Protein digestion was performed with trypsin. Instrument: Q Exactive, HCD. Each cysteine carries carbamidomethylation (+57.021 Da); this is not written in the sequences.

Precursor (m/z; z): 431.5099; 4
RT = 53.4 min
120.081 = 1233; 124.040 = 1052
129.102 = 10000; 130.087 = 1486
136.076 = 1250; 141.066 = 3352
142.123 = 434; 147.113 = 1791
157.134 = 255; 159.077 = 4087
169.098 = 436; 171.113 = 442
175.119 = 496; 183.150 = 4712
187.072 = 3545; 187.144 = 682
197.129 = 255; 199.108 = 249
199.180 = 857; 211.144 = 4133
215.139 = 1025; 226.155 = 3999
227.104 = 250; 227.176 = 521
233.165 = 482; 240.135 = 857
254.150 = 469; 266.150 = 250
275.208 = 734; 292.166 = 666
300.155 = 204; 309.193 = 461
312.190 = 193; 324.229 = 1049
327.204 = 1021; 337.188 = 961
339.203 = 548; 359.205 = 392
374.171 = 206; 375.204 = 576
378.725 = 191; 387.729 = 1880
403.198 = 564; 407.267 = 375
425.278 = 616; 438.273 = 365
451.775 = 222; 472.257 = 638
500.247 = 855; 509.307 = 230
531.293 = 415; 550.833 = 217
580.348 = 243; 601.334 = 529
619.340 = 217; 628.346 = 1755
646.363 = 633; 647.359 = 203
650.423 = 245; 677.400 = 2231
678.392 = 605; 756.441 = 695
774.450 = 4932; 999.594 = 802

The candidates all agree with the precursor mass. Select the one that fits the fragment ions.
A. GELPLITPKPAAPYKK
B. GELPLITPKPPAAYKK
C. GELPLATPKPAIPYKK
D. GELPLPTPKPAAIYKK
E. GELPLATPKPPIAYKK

(B)

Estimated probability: 99%
Peak assignments:
* 129.102 = y1-H2O
* 130.087 = y1-NH3
* 136.076 = Imm-Y
* 147.113 = y1
* 159.077 = a2
* 187.072 = b2
* 240.135 = internal PAA
* 266.150 = internal PPA
* 275.208 = y2
* 300.155 = b3
* 309.193 = internal TPK-H2O
* 312.190 = internal ITP
* 324.229 = internal LPL
* 327.204 = internal TPK
* 337.188 = internal PPAA
* 339.203 = y6^2
* 387.729 = y7^2
* 403.198 = internal PAAY
* 425.278 = internal PLIT
* 438.273 = y3
* 451.775 = y8^2
* 500.247 = internal PPAAY
* 509.307 = y4
* 531.293 = internal PAAYK
* 550.833 = y10^2
* 580.348 = y5
* 628.346 = internal PPAAYK
* 650.423 = internal PLITPK
* 677.400 = y6
* 774.450 = y7
* 999.594 = y9